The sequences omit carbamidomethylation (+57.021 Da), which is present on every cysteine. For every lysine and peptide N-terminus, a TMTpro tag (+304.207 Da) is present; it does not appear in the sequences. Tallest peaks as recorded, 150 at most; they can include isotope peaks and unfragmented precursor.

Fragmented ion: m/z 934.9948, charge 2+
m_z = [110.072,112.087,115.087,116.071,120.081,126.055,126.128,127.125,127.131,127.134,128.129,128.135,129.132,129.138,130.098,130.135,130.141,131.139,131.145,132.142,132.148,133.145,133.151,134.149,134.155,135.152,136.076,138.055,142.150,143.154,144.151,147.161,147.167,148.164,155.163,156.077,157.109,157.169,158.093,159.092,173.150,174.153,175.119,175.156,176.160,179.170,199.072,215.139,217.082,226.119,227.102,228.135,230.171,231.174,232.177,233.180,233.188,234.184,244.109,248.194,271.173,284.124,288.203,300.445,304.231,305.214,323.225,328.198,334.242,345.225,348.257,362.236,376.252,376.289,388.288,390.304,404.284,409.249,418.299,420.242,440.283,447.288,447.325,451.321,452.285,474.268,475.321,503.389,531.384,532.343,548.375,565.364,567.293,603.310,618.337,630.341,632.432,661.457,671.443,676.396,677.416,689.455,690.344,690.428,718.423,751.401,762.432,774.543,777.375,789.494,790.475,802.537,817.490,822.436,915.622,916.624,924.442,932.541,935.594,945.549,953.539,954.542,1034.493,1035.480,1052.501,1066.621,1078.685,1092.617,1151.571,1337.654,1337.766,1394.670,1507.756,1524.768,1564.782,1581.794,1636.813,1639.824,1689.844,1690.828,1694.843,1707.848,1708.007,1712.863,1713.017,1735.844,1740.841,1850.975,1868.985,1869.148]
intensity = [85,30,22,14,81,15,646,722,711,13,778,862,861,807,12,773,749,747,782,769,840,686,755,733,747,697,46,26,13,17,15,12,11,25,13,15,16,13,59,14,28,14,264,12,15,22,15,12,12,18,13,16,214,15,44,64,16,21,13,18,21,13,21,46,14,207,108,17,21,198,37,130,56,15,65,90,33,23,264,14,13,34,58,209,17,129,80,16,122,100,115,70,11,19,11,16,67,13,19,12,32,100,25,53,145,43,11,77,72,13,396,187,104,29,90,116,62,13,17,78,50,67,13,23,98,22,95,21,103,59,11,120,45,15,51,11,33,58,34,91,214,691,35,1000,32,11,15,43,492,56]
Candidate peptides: {"GLGWVQFSSEEGLR": "99%"}
PTMs: only the fixed ones
Formula: C78[13C]7H130N20[15N]2O25
Matched intensity: 73%
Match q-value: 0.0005
Source protein: SRA stem-loop-interacting RNA-binding protein, mitochondrial (SLIRP, Q9GZT3)
Position in protein: 61-74
Observed mass: 1867.975 Da
Peak labels:
| m/z | ion |
|---|---|
| 112.087 | immonium R-NH3 |
| 120.081 | immonium F |
| 126.128 | reporter ion |
| 127.125 | reporter ion |
| 127.131 | reporter ion |
| 127.134 | reporter ion |
| 128.129 | reporter ion |
| 128.135 | reporter ion |
| 129.132 | reporter ion |
| 129.138 | reporter ion |
| 130.135 | reporter ion |
| 130.141 | reporter ion |
| 131.139 | reporter ion |
| 131.145 | reporter ion |
| 132.142 | reporter ion |
| 132.148 | reporter ion |
| 133.145 | reporter ion |
| 133.151 | reporter ion |
| 134.149 | reporter ion |
| 134.155 | reporter ion |
| 135.152 | reporter ion |
| 157.109 | y(1)-H2O |
| 158.093 | y(1)-NH3 |
| 159.092 | immonium W |
| 175.119 | y(1) |
| 288.203 | y(2) |
| 305.214 | tag ion |
| 328.198 | y(3)-NH3 |
| 334.242 | a(1) |
| 345.225 | y(3) |
| 362.236 | b(1) |
| 447.325 | a(2) |
| 474.268 | y(4) |
| 475.321 | b(2) |
| 532.343 | b(3) |
| 603.310 | y(5) |
| 690.344 | y(6) |
| 690.428 | a(4) |
| 718.423 | b(4) |
| 777.375 | y(7) |
| 789.494 | a(5) |
| 817.490 | b(5) |
| 924.442 | y(8) |
| 945.549 | b(6) |
| 1034.493 | y(9)-H2O |
| 1035.480 | y(9)-NH3 |
| 1052.501 | y(9) |
| 1092.617 | b(7) |
| 1151.571 | y(10) |
| 1337.654 | y(11) |
| 1394.670 | y(12) |
| 1507.756 | y(13) |
| 1524.768 | b(11) |
| 1581.794 | b(12) |
| 1868.985 | parent |

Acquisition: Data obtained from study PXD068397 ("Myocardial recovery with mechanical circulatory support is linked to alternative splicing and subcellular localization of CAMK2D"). Taxonomy: Homo sapiens. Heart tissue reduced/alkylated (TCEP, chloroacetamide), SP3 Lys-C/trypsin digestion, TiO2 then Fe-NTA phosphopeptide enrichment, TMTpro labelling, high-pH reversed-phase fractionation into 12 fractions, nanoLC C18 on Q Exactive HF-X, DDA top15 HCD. For digestion, trypsin was used. MS used: Q Exactive HF-X. These are deconvoluted peaks, so an ion of higher charge, the precursor included, can appear at its 1+ m/z.